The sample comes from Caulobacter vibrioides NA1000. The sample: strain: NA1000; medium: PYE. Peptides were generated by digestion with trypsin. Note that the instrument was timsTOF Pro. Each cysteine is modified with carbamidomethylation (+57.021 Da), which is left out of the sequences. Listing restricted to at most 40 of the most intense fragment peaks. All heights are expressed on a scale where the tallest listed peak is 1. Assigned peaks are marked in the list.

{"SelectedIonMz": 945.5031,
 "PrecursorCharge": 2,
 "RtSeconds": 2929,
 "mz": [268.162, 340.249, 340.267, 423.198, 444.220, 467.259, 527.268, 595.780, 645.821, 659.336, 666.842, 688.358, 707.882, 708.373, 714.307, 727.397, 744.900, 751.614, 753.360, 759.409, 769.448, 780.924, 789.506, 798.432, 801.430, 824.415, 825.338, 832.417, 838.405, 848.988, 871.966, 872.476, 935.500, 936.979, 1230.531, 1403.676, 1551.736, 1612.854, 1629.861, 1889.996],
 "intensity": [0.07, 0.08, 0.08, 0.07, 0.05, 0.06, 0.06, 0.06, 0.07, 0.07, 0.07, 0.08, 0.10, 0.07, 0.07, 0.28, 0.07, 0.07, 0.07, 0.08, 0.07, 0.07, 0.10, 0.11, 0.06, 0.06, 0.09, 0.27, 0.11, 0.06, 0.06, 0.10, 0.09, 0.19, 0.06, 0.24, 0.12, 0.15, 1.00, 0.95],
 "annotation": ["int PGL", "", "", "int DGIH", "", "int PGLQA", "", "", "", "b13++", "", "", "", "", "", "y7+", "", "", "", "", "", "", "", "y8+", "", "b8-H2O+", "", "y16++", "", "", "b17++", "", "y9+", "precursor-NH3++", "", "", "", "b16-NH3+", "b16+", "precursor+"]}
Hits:
1. ILLTNDDGIHAPGLQALE (good, 90%)
Calculated monoisotopic mass: 1888.9894 Da; Backbone bonds with an ion: 7 of 17; Order taken from the database: L3-I9, P12-G13, L14-A16